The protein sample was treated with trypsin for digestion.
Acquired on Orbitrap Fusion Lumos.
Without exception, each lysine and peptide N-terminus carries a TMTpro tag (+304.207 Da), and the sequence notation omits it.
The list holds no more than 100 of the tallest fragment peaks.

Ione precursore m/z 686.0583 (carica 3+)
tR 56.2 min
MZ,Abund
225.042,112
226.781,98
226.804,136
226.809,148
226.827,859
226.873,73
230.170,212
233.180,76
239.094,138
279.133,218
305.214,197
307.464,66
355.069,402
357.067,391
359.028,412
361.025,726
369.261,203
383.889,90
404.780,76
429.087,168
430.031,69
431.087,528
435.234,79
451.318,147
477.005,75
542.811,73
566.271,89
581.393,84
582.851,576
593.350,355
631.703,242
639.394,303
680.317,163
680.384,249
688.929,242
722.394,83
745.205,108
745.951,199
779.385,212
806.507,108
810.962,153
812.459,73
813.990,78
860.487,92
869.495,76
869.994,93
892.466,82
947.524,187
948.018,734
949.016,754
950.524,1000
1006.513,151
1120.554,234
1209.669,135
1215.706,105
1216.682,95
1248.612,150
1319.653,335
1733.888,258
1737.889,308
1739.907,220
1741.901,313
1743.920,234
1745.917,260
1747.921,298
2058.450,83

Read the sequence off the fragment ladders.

The precursor at m/z 686.0583 with charge 3+ has a neutral mass of 2055.153 Da.

y series, reading in from the C-terminus, initial value water plus a proton (19.018):
y2 279.133: +260.115 = a gap consistent with L/I + M(+15.99), or P + Y
y3 435.234: +156.101 = R
y4 566.271: +131.037 = M
y5 680.317: +114.046 = N
y6 779.385: +99.068 = V
y7 892.466: +113.081 = L/I
y8 1006.513: +114.047 = N
y9 1120.554: +114.041 = N
y10 1248.612: +128.058 = Q
y11 1319.653: +71.041 = A
From the final y ion to the whole peptide (MH+): 736.51 = K(+304.21) with the terminal +304.21

These singly charged ions give only part of the sequence: KAQNNLVNMR{260.115}. L = Leu or Ile.

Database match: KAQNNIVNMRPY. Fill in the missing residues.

260.115 = PY (calculated 260.116)
Calculated mass 2055.154 Da; observed 2055.153 Da.

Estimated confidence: 99%
Fragment ions: y2 279.133; y3 435.234; y4 566.271; y5 680.317; y6 779.385; y7 892.466; y8 1006.513; y9 1120.554; y10 1248.612; y11 1319.653; b1++ 369.261; b2++ 404.780; b5++ 582.851; b6++ 639.394; b7++ 688.929; b8++ 745.951; prec-NH3+++ 680.384; cleaved tag 305.214